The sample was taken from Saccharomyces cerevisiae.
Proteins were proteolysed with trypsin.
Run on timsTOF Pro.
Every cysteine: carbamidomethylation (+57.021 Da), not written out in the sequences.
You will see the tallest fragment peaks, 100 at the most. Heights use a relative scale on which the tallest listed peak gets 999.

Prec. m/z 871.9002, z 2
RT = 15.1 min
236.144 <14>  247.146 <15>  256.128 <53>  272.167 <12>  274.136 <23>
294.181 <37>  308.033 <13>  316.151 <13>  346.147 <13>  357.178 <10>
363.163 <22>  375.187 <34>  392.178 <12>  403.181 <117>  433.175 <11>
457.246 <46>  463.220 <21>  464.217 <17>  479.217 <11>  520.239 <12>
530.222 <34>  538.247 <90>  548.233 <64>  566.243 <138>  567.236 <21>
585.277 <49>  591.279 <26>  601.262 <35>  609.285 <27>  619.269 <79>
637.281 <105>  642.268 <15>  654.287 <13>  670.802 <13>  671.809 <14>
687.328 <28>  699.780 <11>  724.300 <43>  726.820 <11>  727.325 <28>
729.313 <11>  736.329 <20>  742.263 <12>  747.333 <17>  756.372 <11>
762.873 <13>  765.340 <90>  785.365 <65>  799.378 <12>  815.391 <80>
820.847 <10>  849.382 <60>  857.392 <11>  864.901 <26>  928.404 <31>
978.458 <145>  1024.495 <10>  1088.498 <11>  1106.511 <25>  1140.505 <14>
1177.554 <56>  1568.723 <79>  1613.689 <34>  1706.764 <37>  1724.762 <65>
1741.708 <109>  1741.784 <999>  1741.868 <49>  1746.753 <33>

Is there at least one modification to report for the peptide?
Negative.

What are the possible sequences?
SSVEYAQYQTEYFK (prob. 0.99)

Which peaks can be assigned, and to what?
b3-H2O at 256.128 | b3 at 274.136 | y2 at 294.181 | int. SVE at 316.151 | int. YAQ at 363.163 | a4 at 375.187 | int. VEY at 392.178 | b4 at 403.181 | y3 at 457.246 | int. VEYA at 463.220 | a5 at 538.247 | b5-H2O at 548.233 | b5 at 566.243 | a6 at 609.285 | b6-H2O at 619.269 | b6 at 637.281 | y10++ at 670.802 | y5 at 687.328 | y11-NH3++ at 726.820 | b7-H2O at 747.333 | b7 at 765.340 | y6 at 815.391 | b8 at 928.404 | y7 at 978.458 | y8-H2O at 1088.498 | y8 at 1106.511 | y9 at 1177.554 | y12 at 1568.723

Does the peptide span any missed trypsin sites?
There are none.

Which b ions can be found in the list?
b3, b4, b5, b6, b7 and b8.

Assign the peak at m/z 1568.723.
The m/z 1568.723 peak is y12, meaning the last 12 residues (VEYAQYQTEYFK), charge 1+.

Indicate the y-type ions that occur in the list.
y2, y3, y5, y6, y7, y8, y9, y10 and y12.